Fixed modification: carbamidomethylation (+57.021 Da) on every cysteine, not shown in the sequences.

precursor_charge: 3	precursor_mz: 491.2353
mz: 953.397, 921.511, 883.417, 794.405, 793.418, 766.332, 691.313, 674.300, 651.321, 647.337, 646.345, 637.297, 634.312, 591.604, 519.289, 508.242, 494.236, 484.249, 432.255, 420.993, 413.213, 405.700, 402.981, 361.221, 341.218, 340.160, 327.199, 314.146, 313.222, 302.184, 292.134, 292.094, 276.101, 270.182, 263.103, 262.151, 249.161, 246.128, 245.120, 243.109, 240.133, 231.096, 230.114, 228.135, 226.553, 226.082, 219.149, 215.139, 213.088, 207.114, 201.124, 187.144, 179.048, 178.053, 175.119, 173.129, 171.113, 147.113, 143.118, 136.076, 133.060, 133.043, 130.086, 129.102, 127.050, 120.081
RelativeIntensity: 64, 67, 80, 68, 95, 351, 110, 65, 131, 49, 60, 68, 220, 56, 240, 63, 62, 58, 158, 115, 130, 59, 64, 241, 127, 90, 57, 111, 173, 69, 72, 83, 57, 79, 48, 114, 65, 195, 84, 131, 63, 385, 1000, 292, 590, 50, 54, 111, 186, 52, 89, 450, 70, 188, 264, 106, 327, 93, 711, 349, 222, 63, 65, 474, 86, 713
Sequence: GNFRESFDSAVSR (99%)
Elemental formula: C62H94N20O22; Calculated monoisotopic mass: 1470.6852 Da; Precursor error: -0.7 ppm; Backbone bonds with an ion: 7 of 12; Protein: Ribosomal RNA small subunit methyltransferase G (rsmG, H9UF05); Protein positions: 112-124; Taxon: Fervidobacterium pennivorans; Order not shown by the fragments: G1-S6
Labelled peaks: 120.081 = imm F | 175.119 = y1 | 245.120 = y2-NH3 | 262.151 = y2 | 361.221 = y3 | 432.255 = y4 | 519.289 = y5 | 634.312 = y6 | 674.300 = b6-NH3 | 691.313 = b6 | 953.397 = b8

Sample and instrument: Species of origin: Fervidobacterium pennivorans DSM 9078. Experimental condition: strain: DSM 9078; genome: CP003260. Digestion was done with trypsin. Mass spectrometer used: Orbitrap Exploris 480.